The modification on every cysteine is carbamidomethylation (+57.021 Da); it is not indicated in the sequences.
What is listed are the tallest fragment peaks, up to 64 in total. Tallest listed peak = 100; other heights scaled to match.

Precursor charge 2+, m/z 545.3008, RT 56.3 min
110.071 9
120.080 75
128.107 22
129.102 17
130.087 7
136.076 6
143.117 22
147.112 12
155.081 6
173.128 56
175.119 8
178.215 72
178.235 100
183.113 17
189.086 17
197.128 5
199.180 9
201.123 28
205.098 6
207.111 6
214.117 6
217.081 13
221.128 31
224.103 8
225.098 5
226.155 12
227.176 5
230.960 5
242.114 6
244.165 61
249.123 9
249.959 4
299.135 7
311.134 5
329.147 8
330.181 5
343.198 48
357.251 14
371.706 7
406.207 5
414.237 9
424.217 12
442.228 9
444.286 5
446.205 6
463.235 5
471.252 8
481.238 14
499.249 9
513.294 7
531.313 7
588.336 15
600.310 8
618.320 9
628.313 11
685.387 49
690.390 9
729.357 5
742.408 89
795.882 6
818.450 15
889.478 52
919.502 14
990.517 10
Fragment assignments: 147.112 (y1 +K), 244.165 (y2 +P), 357.251 (y3 +L), 444.286 (y4 +S), 531.313 (y5 +S), 588.336 (y6 +G), 685.387 (y7 +P), 343.198 (y7++), 742.408 (y8 +G), 371.706 (y8++), 889.478 (y9 +F), 990.517 (y10 +T), 201.123 (b2 +VT), 129.102 (y1-H2O), 130.087 (y1-NH3), 226.155 (y2-H2O), 183.113 (b2-H2O), 330.181 (b3-H2O), 628.313 (b7-H2O), 173.128 (a2), 155.081 (GP internal), 205.098 (FG internal), 221.128 (TF-CO internal), 224.103 (PGS-H2O internal), 242.114 (PGS internal), 249.123 (TF internal), 299.135 (GPGS internal), 329.147 (PGSS internal), 442.228 (PGSSL internal), 120.080 (F immonium)
Proposed peptide: VTFGPGSSLPK
Chance of being right: 99%
Modifications: none | Formula: C50H80N12O15 | Monoisotopic mass: 1088.5866 Da | Explained intensity: 60% | Bond coverage: 10 of 10 | Peptide ends: one end was not made by the enzyme | Stretches of unproven order: none

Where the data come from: Organism of origin: Arabidopsis thaliana. Conditions of this sample: strain: Col-0; method: IP-MS, 140 min gradient, Orbitrap. Digestion was done with trypsin. The experiment used HCD for fragmentation.